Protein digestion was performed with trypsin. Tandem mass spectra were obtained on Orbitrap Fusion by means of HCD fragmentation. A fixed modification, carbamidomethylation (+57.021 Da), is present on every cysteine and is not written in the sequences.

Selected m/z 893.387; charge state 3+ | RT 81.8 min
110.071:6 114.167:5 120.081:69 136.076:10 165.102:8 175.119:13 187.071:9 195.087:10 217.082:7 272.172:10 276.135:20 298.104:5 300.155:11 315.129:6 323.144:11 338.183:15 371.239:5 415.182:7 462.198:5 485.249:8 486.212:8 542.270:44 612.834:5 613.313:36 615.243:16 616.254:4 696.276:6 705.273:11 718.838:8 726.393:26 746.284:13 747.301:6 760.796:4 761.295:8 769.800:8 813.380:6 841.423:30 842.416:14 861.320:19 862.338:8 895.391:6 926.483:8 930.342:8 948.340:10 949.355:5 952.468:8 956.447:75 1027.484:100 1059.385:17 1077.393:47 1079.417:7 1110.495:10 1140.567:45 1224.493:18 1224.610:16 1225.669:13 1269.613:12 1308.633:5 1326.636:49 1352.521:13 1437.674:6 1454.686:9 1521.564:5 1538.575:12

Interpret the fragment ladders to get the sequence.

The neutral mass calculated from the precursor m/z 893.387 and charge 3+ is 2677.139 Da.

y series from the C-terminal end, starting value H2O + H+ (19.018):
y1 175.119: +156.101 = R
y2 338.183: +163.064 = Y
y3 485.249: +147.066 = F
y4 542.270: +57.021 = G
y5 613.313: +71.043 = A
y6 726.393: +113.080 = L/I
y7 841.423: +115.030 = D
y8 956.447: +115.024 = D
y9 1027.484: +71.037 = A
y10 1140.567: +113.083 = L/I
y11 1269.613: +129.046 = E
y12 1326.636: +57.023 = G
y13 1454.686: +128.050 = Q
From the final y ion to the whole peptide (MH+): 1223.46 = a gap (residues unknown)

b series, N-terminal end first, starting from the mass of a proton (1.007):
b2 195.087: +194.080 = maybe G + H; order not shown
b3 323.144: +128.057 = Q
b4 486.212: +163.068 = Y
b5 615.243: +129.031 = E
b6 746.284: +131.041 = M
b7 861.320: +115.036 = D
b8 948.340: +87.020 = S
b9 1077.393: +129.053 = E
b11 1352.521: +275.128 = maybe F + Q, or K + M(+15.99); order not shown
b13 1538.575: +186.054 = maybe A + D, or E + G; order not shown

Between the cleavages of b 1077.393 and y 1454.686, by the precursor mass: 147.07 = F

Together the steps give [194.080]QYEMDSEFQGELADDLAGFYR, with each open stretch written as its mass. Each L may be isoleucine.

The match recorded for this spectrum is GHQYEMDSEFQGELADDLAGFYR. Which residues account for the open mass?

194.080: GH, 194.080 by calculation
The whole peptide comes to 2677.139 Da, against 2677.139 measured.

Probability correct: 0.99
Fragment annotation:
y1: 175.119
y2: 338.183
y3: 485.249
y4: 542.270
y5: 613.313
y6: 726.393
y7: 841.423
y8: 956.447
y9: 1027.484
y10: 1140.567
y11: 1269.613
y12: 1326.636
y13: 1454.686
b2: 195.087
b3: 323.144
b4: 486.212
b5: 615.243
b6: 746.284
b7: 861.320
b8: 948.340
b9: 1077.393
b11: 1352.521
b12²⁺: 705.273
b13: 1538.575
b13²⁺: 769.800
y12-H2O: 1308.633
y13-NH3: 1437.674
y13-H2O²⁺: 718.838
b8-H2O: 930.342
b9-H2O: 1059.385
b12-H2O²⁺: 696.276
b13-NH3: 1521.564
b13-H2O²⁺: 760.796
b13-NH3²⁺: 761.295
int. GE: 187.071
int. SE: 217.082
int. FQ: 276.135
int. GEL: 300.155
int. QGE: 315.129
int. LADD: 415.182
int. EFQG: 462.198
immonium H: 110.071
immonium F: 120.081
immonium Y: 136.076